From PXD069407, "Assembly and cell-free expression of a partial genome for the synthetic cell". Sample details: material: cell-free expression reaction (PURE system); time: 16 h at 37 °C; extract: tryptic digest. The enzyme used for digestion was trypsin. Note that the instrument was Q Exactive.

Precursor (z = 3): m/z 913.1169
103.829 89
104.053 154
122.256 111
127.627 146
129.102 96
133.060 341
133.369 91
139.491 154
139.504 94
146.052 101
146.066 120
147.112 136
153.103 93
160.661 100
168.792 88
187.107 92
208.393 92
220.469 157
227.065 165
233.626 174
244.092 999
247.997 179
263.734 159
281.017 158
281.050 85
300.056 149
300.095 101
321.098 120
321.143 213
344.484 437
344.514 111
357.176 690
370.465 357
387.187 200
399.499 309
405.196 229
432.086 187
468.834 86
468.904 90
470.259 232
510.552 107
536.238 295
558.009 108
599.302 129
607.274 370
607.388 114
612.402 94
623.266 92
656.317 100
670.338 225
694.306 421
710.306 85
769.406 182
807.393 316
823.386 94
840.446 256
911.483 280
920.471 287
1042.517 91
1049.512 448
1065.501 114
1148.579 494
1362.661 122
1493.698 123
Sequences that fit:
- DQIIEAVAAMSVM(+15.99)DVVELISAMEEK | moderate
- DQIIEAVAAM(+15.99)SVMDVVELISAMEEK | very low
Source protein: Large ribosomal subunit protein bL12 (rplL, P0A7K4)
Protein positions: 6-30
Peak annotations under the best match:
104.053	imm(M)
129.102	y1-H2O
147.112	y1
187.107	int SV
227.065	b2-NH3
244.092	b2
357.176	b3
387.187	y3-H2O
405.196	y3
470.259	b4
536.238	y4
599.302	b5
607.274	y5
670.338	b6
694.306	y6
769.406	b7
807.393	y7
840.446	b8
911.483	b9
920.471	y8
1042.517	b10
1049.512	y9
1148.579	y10